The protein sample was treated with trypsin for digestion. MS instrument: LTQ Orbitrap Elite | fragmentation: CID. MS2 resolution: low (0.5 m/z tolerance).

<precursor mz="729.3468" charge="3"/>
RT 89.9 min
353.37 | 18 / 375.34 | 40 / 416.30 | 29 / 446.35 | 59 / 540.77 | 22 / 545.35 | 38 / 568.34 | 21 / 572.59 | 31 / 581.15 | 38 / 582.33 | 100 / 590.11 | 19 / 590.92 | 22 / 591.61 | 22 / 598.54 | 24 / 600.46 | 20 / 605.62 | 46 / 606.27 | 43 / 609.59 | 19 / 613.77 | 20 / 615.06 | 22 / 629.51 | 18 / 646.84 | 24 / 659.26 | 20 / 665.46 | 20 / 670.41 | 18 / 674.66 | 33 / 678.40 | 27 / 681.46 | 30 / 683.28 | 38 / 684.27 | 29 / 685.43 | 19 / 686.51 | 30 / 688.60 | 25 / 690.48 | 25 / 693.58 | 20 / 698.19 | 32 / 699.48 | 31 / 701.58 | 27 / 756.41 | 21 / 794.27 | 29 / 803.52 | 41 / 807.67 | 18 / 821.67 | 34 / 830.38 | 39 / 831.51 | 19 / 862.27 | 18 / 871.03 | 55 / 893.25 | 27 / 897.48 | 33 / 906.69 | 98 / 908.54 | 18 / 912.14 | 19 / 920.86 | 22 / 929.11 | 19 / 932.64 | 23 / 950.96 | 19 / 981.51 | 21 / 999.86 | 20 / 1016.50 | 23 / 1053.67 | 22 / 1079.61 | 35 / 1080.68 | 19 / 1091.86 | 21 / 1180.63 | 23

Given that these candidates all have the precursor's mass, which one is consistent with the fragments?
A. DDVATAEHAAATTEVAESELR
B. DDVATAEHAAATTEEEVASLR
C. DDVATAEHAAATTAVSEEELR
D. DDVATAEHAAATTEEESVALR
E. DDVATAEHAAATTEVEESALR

DDVATAEHAAATTEEEVASLR (B). b and y ions matched: 7 for A, 14 for B, 7 for C, 10 for D and 9 for E.

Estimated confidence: secure, 99%
Fragment assignments: y3 375.34, y4 446.35, y5 545.35, y13++ 674.66, y7 803.52, y15++ 807.67, b16++ 821.67, b17++ 871.03, b18-H2O++ 897.48, b18++ 906.69, y18++ 929.11, y8 932.64, b10 981.51